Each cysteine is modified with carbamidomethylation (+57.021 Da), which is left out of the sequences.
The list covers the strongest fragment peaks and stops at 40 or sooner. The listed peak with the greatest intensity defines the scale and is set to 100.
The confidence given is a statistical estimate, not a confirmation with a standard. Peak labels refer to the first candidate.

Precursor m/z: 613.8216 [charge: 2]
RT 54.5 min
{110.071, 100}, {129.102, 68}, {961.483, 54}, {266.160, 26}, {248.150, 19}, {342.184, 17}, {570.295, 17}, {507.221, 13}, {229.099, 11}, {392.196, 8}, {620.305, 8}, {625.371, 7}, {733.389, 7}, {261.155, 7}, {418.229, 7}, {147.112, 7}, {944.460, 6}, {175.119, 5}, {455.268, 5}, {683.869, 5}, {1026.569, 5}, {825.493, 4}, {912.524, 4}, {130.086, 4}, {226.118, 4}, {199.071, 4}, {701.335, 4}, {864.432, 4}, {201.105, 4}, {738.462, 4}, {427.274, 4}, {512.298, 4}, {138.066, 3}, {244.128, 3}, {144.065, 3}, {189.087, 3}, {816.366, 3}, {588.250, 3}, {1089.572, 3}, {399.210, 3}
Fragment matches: {"y1 +K": 147.11, "y2 +N": 261.16, "y3 +M": 392.20, "y4 +D": 507.22, "y5 +I": 620.31, "y6 +L": 733.39, "y7 +M": 864.43, "y8 +P": 961.48, "y9 +K": 1089.57, "b2 +HK": 266.16, "b7^2": 418.23, "y1-H2O": 129.10, "y1-NH3": 130.09, "y2-NH3": 244.13, "y8-NH3": 944.46, "b2-H2O": 248.15, "internal PM-CO": 201.11, "internal PM": 229.10, "internal PML": 342.18, "internal PMLI": 455.27, "internal PMLID": 570.30, "internal PMLIDM": 701.34, "H immonium": 110.07}
Putative peptide: HKPMLIDMNK
How sure: very high
Modifications: none
Chemical formula: C53H91N15O14S2
Precursor mass error: -2.0 ppm
Explained intensity: 85%
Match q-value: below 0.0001
Protein's organism: Mus musculus
Order not shown by the fragments: none

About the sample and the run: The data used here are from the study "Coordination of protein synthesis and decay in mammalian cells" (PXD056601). Source species: Mus musculus. Protein digestion was performed with trypsin. Fragmentation was carried out by HCD, with Orbitrap Exploris 480 as the instrument.